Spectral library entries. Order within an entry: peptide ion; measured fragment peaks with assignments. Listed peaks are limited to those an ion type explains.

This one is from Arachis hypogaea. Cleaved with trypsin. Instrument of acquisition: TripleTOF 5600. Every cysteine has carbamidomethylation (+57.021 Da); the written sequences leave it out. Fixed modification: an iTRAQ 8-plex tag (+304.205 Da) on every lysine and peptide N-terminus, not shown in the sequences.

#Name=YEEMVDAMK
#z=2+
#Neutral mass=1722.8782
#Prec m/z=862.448
mz	abundance %	Ion
136.075	1	imm(Y)
305.213	4	cleaved tag
440.275	2	a1
451.316	9	y1
468.274	8	b1
582.352	2	y2
597.320	5	b2
653.393	5	y3
726.358	7	b3
768.432	2	y4
857.405	5	b4
956.466	2	b5
998.536	2	y6
1071.509	4	b6
1142.520	3	b7
1256.602	2	y8
1273.573	2	b8
1723.884	100	parent
Probability: 0.99

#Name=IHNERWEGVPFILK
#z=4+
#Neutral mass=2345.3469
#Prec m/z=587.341
mz	abundance %	Ion
110.072	13	imm(H)
305.208	18	cleaved tag
418.294	15	b1
451.318	100	y1
461.301	6	y5^2+
555.355	8	b2
564.406	29	y2
635.331	8	b7^2+
1326.661	13	b8
1425.737	12	b9
Probability: 0.99